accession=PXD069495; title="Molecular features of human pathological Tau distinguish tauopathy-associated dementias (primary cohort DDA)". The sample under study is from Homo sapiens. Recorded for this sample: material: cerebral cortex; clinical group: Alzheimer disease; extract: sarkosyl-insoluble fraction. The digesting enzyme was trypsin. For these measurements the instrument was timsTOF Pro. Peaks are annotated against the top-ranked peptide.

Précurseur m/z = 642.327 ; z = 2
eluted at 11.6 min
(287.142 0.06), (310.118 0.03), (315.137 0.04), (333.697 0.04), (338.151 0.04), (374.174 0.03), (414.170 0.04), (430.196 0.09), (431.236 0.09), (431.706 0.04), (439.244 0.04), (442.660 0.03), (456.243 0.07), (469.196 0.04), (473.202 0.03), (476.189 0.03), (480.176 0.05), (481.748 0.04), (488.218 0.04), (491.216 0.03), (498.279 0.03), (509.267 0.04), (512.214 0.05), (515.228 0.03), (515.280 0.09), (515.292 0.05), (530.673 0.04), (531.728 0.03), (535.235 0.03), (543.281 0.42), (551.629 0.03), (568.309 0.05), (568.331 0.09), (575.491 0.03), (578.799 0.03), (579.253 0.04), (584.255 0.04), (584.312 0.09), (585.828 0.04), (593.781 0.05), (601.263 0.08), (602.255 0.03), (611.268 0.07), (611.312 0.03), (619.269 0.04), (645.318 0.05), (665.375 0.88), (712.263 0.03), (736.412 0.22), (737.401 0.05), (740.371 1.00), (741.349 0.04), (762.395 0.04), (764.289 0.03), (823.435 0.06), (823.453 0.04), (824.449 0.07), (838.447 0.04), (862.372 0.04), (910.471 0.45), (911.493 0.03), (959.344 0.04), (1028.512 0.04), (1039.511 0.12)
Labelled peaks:
ion	m/z
b4	374.174
y6	568.331
b7-H2O	601.263
b7	619.269
y7	665.375
y8	736.412
y9	823.435
y10	910.471
Potential peptides: {"SSAQSSAPPAPGAR": "90%"}
Molecular formula: C52H86N18O20
Calculated monoisotopic mass: 1282.6266 Da
Cleavages seen: 5 of 13
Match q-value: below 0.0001
Protein's organism: Homo sapiens
Measured neutral mass: 1282.639 Da
Stretches of unproven order: S1-Q4, P9-R14